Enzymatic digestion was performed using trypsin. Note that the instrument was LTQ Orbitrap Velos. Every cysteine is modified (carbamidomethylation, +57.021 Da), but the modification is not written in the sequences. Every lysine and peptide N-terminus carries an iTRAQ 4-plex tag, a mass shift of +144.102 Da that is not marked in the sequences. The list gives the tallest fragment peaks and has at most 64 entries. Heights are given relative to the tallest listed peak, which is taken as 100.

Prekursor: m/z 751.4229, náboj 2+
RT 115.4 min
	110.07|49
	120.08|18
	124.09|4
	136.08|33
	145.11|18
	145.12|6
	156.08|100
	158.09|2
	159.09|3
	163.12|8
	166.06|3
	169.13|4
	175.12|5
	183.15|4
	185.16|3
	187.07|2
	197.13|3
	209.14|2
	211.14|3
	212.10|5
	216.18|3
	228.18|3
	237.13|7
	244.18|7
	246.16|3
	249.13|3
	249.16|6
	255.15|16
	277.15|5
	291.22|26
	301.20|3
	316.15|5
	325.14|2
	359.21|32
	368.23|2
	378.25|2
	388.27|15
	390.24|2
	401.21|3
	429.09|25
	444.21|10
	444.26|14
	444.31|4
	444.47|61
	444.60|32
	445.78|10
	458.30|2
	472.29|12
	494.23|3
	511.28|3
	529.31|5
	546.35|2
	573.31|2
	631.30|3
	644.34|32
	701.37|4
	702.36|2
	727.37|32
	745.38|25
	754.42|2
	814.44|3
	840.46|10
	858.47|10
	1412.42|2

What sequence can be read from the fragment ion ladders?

Precursor m/z 751.4229, charge 2+, neutral mass 1500.831 Da.

y ions: C-terminus first, starting mass water plus a proton (19.018):
y1 156.08: +137.06 = H
y2 255.15: +99.07 = V
y3 368.23: +113.08 = L/I
End of the y ladder to MH+: 1133.61 = an unresolved gap

b ions, from the N-terminus, starting at a proton (1.007):
b1 244.18: +243.17 = V with the terminal +144.10
b2 359.21: +115.03 = D
b3 472.29: +113.08 = L/I
b4 529.31: +57.02 = G
b5 644.34: +115.03 = D
b6 745.38: +101.04 = T
b7 858.47: +113.09 = L/I

b 858.47 plus y 368.23 differs from the neutral mass plus two protons by 276.15 = a mass that would fit L/I + Y

What the steps support is VDLGDTL[276.15 Da]LVH; they leave the rest open. Mass does not tell L from I, so L stands for either.

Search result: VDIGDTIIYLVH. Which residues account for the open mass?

IY accounts for the 276.15 gap (calc. 276.147).
Peptide mass: 1500.831 Da (calculated).

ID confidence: high
Assignments: 156.08 [y1], 255.15 [y2], 368.23 [y3], 244.18 [b1], 359.21 [b2], 472.29 [b3], 529.31 [b4], 644.34 [b5], 745.38 [b6], 858.47 [b7], 237.13 [y2-H2O], 727.37 [b6-H2O], 840.46 [b7-H2O], 216.18 [a1], 249.16 [int(IY-CO)], 277.15 [int(IY)], 110.07 [H immonium], 136.08 [Y immonium]